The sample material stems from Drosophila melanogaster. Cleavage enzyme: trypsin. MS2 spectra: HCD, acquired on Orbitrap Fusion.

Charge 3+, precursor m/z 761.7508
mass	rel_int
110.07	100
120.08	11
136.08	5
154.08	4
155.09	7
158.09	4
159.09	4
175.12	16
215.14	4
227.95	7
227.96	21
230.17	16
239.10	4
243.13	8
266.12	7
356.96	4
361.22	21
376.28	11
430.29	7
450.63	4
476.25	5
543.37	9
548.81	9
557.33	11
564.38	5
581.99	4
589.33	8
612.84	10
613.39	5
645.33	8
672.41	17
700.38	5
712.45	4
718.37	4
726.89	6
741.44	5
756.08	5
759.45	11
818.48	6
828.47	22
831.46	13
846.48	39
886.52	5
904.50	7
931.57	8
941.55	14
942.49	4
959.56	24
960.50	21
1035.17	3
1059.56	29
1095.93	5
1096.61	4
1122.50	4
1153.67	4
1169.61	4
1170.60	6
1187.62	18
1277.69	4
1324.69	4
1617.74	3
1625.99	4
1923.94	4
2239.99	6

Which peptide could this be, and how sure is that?
(+229.16)-SLLESSLHQVEIELDSVR (99%)

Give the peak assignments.
110.07 -> imm. H; 846.48 -> b6; 1059.56 -> y9; 959.56 -> b7; 828.47 -> b6-H2O; 960.50 -> y8; 361.22 -> y3; 1187.62 -> y10; 672.41 -> b4; 230.17 -> whole tag; 175.12 -> y1; 941.55 -> b7-H2O; 831.46 -> y7; 759.45 -> b5; 612.84 -> b9^2; 543.37 -> b3; 548.81 -> b8^2; 589.33 -> y5; 931.57 -> a7; 243.13 -> int. LE; 266.12 -> int. HQ; 430.29 -> b2; 904.50 -> b14^2; 818.48 -> a6; 1170.60 -> y10-NH3; 726.89 -> b11^2; 741.44 -> b5-H2O; 476.25 -> y4; 756.08 -> prec-NH3^3; 215.14 -> int. LE-CO; 158.09 -> y1-NH3; 1096.61 -> b8; 718.37 -> y6; 1324.69 -> y11; 1169.61 -> y10-H2O; 942.49 -> y8-H2O

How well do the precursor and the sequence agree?
Expected m/z 761.7513; deviation -0.7 ppm.